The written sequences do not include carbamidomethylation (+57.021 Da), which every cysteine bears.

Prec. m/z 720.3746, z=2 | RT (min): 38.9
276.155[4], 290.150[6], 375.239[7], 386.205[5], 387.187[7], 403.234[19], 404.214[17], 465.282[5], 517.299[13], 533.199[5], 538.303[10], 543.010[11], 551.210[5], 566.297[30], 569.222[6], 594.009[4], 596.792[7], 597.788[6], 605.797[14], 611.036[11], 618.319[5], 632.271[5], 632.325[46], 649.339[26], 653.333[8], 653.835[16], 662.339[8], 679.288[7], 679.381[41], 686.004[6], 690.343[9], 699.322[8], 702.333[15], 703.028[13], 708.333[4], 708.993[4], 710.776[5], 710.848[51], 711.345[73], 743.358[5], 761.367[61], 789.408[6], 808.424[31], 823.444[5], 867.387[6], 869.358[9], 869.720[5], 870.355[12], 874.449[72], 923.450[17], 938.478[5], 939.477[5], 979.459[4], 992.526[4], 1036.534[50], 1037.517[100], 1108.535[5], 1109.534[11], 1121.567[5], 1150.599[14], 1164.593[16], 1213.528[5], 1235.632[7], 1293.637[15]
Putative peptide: AAFLYLEDIQEK
Chance of being right: 0.99
PTMs: none
Formula: C67H102N14O21
Precursor mass error: +0.2 ppm
Cleavages seen: 10 of 11
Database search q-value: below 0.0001
Protein match: Alanine--tRNA ligase (alaS, P67010)
Position in protein: 703-714
Neutral mass: 1438.735 Da
Order taken from the database: none
Matched peaks: y2 (276.155), b3 (290.150), a4 (375.239), y3-18 (386.205), y3-17 (387.187), b4 (403.234), y3 (404.214), y4 (517.299), a5 (538.303), b5 (566.297), y5 (632.325), y10^2 (649.339), b6 (679.381), y6-18 (743.358), y6 (761.367), b7 (808.424), y7 (874.449), b8 (923.450), b9 (1036.534), y8 (1037.517), y9 (1150.599), b10 (1164.593), b11 (1293.637)

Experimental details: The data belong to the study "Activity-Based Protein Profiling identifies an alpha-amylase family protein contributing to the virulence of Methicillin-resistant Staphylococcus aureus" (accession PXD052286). Species: Staphylococcus aureus. Activity-based protein profiling was used to find active retaining glycosidases in methicillin-resistant Staphylococcus aureus as possible drug targets. Live USA300 JE2 cells were labelled with a cocktail of three biotinylated glycosidase probes or with DMSO vehicle, in three biological replicates, and the probe-bound proteins were enriched on streptavidin and identified by LC-MS/MS. Candidate enzymes were then tested by CRISPRi silencing for growth, biofilm formation and virulence. Recorded for this sample: strain: USA300 JE2; material: cells; medium: tryptic soy agar with 100 mM MgCl2; time: 24 h growth; extract: streptavidin enrichment of probe-labelled proteins. Digestion was done with trypsin. Data were collected with CID fragmentation on LTQ Orbitrap.